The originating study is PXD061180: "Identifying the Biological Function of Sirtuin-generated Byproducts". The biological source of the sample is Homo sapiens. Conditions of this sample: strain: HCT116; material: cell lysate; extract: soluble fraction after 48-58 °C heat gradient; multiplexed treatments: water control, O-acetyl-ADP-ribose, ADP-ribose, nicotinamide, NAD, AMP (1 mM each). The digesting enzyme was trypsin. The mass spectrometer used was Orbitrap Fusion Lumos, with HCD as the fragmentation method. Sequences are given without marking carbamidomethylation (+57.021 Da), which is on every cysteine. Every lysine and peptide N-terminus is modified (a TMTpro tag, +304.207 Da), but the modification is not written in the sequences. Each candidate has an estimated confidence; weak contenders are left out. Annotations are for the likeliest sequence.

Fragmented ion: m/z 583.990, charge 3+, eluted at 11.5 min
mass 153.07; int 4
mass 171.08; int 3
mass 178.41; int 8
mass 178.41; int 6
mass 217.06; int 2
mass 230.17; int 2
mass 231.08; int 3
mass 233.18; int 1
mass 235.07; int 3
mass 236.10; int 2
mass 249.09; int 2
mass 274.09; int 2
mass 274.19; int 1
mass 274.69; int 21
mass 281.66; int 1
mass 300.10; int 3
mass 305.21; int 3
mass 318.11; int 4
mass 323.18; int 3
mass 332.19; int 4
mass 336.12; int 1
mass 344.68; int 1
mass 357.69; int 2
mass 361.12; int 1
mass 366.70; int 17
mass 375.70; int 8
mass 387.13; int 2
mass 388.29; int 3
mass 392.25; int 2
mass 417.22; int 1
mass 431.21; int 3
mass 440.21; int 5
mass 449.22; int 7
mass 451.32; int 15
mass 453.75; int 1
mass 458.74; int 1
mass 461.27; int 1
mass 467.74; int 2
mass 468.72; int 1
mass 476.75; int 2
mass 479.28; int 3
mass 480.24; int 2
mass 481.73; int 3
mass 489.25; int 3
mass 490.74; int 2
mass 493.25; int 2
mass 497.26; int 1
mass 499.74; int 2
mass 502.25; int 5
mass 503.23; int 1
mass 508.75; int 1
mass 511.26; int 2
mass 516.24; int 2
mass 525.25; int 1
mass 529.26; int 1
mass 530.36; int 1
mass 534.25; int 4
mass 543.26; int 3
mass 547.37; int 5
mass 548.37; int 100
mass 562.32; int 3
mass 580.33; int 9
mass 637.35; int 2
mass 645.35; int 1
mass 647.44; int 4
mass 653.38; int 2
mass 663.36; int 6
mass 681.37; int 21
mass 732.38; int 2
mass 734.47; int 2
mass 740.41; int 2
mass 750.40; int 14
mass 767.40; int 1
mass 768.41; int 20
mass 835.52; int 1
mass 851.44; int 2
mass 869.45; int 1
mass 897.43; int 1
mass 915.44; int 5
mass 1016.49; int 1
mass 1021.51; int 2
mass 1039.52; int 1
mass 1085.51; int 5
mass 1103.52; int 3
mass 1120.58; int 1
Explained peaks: y1+ at 451.32, y2+ at 548.37, y2++ at 274.69, y3+ at 647.44, y4+ at 734.47, y5+ at 835.52, b1+ at 392.25, b2+ at 479.28, b3+ at 580.33, b4+ at 681.37, b5+ at 768.41, b6+ at 915.44, b7+ at 1016.49, b8+ at 1103.52, y2-H2O+ at 530.36, b2-H2O+ at 461.27, b3-H2O+ at 562.32, b4-H2O+ at 663.36, b5-H2O+ at 750.40, b6-CH4SO+ at 851.44, b6-H2O+ at 897.43, b8-CH4SO+ at 1039.52, b8-H2O+ at 1085.51, a4+ at 653.38, a5+ at 740.41, internal SM(ox)-H2O at 217.06, internal M(ox)T-H2O at 231.08, internal SM(ox) at 235.07, internal M(ox)T at 249.09, internal TSM(ox)-H2O at 318.11, internal TSM(ox) at 336.12, whole tag at 305.21
Peptide matches: {"SSTTSM(ox)TSVPK": "secure, 99%"}
Formula: C61[13C]14H130N14[15N]4O26S
Calculated monoisotopic mass: 1748.9475 Da
Protein's organism: Homo sapiens
Precursor neutral mass: 1748.948 Da